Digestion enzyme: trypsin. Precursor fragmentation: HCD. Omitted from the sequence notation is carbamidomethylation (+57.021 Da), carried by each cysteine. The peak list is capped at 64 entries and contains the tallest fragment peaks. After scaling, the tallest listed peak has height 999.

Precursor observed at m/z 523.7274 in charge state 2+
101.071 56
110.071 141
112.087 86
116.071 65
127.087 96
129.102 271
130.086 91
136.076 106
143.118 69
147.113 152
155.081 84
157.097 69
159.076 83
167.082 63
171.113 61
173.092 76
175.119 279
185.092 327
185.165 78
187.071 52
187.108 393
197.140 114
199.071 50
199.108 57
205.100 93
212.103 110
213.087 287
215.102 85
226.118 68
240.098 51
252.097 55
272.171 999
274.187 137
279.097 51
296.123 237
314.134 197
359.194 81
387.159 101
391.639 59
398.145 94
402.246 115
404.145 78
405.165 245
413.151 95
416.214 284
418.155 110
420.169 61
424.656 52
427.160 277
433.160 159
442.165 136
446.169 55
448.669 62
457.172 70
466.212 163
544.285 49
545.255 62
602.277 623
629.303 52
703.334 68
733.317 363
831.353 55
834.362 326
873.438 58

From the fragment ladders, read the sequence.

The 2+ precursor at m/z 523.7274 corresponds to a neutral mass of 1045.440 Da.

y ladder from the C-terminus, baseline water + proton = 19.018:
y1 147.113: +128.095 = K
y3 359.194: +212.081 = possibly D + P
y4 416.214: +57.020 = G
y5 545.255: +129.041 = E
y6 602.277: +57.022 = G
y7 733.317: +131.040 = M
y8 834.362: +101.045 = T
Delta mass, final y ion to intact peptide (MH+): 212.09 = possibly D + P

Reading the b ions from the N-terminus, with a proton (1.007) as the start:
b2 213.087: +212.080 = possibly D + P
b3 314.134: +101.047 = T

These steps get as far as [gap 212.080]TMGEG[gap 212.081]K, leaving the gaps open.

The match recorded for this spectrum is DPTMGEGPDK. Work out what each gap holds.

212.080: DP, 212.080 by calculation
212.081: PD, 212.080 by calculation
Peptide mass: 1045.439 Da (calculated).

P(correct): 99%
Fragment annotation: y1-18 129.10, y1-17 130.09, y1 147.11, a2 185.09, b2 213.09, b3-18 296.12, b3 314.13, y3 359.19, y4 416.21, b4-18 427.16, y9^2 466.21, y5 545.26, y6 602.28, y7 733.32, y8 834.36